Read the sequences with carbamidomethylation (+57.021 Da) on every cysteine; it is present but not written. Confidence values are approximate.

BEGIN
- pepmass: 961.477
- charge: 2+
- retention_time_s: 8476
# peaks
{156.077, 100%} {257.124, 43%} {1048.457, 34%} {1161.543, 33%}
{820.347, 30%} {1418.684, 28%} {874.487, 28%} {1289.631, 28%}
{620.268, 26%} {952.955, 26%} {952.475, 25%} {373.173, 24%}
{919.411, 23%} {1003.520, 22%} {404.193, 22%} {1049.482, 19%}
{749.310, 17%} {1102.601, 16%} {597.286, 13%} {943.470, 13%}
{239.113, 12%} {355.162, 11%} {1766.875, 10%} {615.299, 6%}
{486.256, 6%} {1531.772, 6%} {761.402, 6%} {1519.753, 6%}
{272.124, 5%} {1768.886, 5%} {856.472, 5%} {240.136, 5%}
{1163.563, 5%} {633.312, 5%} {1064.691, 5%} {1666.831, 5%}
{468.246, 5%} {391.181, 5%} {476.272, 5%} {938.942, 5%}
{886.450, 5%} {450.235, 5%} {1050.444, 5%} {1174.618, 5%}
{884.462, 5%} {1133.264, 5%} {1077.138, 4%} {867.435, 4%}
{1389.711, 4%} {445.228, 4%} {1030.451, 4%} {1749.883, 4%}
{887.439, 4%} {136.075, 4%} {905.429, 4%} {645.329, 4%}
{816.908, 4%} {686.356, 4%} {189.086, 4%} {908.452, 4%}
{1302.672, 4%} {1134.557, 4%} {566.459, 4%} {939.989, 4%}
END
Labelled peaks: 156.077 y1 | 189.086 b2 | 239.113 y2-H2O | 257.124 y2 | 272.124 b3-H2O | 373.173 b4-H2O | 391.181 b4 | 404.193 y3 | 445.228 internal TTLE | 486.256 b5-H2O | 615.299 b6-H2O | 620.268 y5 | 633.312 b6 | 645.329 y11(2+) | 686.356 b13-H2O(2+) | 749.310 y6 | 761.402 b7 | 816.908 y14(2+) | 820.347 y7 | 856.472 b8-H2O | 867.435 y15(2+) | 874.487 b8 | 919.411 y8 | 952.475 prec-H2O(2+) | 952.955 prec-NH3(2+) | 1003.520 b9 | 1030.451 y9-H2O | 1048.457 y9 | 1102.601 b10 | 1161.543 y10 | 1289.631 y11 | 1302.672 b12 | 1389.711 b13 | 1418.684 y12 | 1531.772 y13 | 1766.875 b16
Top hit: TSTTLEKLEVAESEFTH (prob. 0.99)
Molecular formula: C83H132N20O32 | Monoisotopic mass: 1920.9317 Da | Share of listed intensity explained: 79% | Cleavages seen: 15 of 16 | Protein match: Phosphatidylinositol 4-phosphate 5-kinase type-1 alpha (PIP5K1A, Q99755) | Species: Homo sapiens

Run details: The sample material stems from Homo sapiens. Experimental condition: material: glioblastoma cell line cells. Peptide fragmentation: HCD.